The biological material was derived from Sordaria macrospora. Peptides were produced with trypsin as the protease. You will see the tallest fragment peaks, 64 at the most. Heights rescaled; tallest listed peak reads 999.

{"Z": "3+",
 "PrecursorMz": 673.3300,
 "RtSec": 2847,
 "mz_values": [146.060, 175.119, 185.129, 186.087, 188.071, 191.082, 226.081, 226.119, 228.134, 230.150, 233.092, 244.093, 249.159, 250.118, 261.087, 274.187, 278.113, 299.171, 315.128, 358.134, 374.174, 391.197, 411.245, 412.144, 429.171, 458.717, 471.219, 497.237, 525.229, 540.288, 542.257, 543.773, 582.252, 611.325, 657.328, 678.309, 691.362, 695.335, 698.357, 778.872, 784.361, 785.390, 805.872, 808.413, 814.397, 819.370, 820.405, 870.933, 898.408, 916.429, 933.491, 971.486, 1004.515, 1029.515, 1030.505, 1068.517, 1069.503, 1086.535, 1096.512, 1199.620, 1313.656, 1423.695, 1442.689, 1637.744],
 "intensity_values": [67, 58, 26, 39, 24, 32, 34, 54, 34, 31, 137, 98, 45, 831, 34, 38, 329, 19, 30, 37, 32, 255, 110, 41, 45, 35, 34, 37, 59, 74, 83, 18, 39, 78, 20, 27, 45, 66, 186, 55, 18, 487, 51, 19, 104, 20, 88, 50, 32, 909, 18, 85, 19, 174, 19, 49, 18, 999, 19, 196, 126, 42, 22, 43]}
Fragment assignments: 175.12 (y1), 185.13 (int IA), 186.09 (int AN), 226.08 (int NE-H2O), 228.13 (int NL), 244.09 (int NE), 250.12 (a2), 261.09 (b2-NH3), 274.19 (y2), 278.11 (b2), 299.17 (int IAN), 315.13 (int ANE), 358.13 (int NEN), 374.17 (b3-NH3), 391.20 (b3), 411.25 (y3), 429.17 (int ANEN), 458.72 (y8++), 471.22 (int NENL), 540.29 (y4), 543.77 (y10++), 611.33 (y5), 657.33 (y12++), 698.36 (y6), 778.87 (y14++), 785.39 (y7), 814.40 (y15++), 819.37 (b7), 870.93 (y16++), 898.41 (y8-H2O), 916.43 (y8), 1029.52 (y9), 1068.52 (y10-H2O), 1069.50 (y10-NH3), 1086.54 (y10), 1199.62 (y11), 1313.66 (y12), 1442.69 (y13)
Candidate peptides:
1. NYIANENLGIMSSAEHVR - 99%
PTMs: none | Molecular formula: C85H136N26O29S | Intensity explained: 83% | Bond coverage: 16 of 17 | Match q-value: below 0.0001 | Taxon: Sordaria macrospora | Residues the ladder does not order: N1-Y2